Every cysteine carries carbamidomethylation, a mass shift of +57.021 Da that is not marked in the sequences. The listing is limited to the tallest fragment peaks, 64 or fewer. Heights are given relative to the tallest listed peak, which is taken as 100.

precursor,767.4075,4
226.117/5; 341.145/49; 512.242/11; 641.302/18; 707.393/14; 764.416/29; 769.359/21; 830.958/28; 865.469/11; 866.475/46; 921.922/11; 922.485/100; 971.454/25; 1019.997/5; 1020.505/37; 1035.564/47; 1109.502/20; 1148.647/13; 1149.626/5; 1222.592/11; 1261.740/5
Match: GAPTGQWAPQDLLAGQDVLLLGTGPGVAAHR
Conf.: 0.90
Modified residues: none
Formula: C136H216N40O41
Calculated monoisotopic mass: 3065.6047 Da
Precursor error: -1.2 ppm
Share of listed intensity explained: 85%
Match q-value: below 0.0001
Protein match: Aldolase/synthase (PP_1791, Q88LY5)
Location: 335-365
Precursor neutral mass: 3065.601 Da
Order taken from the database: G1-P3, T4-Q6, W7-A8, P9-D11, G15-V18, P25-R31
Interpreted peaks:
226.117/5 = b(3); 341.145/49 = internal-PQD; 512.242/11 = b(6); 641.302/18 = internal-PTGQWA; 707.393/14 = y(7); 764.416/29 = y(8); 769.359/21 = b(8); 830.958/28 = y(17)^2; 865.469/11 = y(9); 866.475/46 = y(18)^2; 921.922/11 = ?; 922.485/100 = y(10); 971.454/25 = ?; 1019.997/5 = ?; 1020.505/37 = ?; 1035.564/47 = y(11); 1109.502/20 = b(11); 1148.647/13 = y(12); 1149.626/5 = y(23)^2; 1222.592/11 = b(12); 1261.740/5 = y(13)

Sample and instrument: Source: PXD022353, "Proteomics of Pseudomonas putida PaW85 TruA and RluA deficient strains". Derived from Pseudomonas putida KT2440. The sample: strain: PaW85 (KT2440 isogenic); material: whole cells; genotype: rluA deletion; medium: M9 glucose + casamino acids; time: mid-log phase. The sample was digested using trypsin. Instrument: LTQ Orbitrap XL.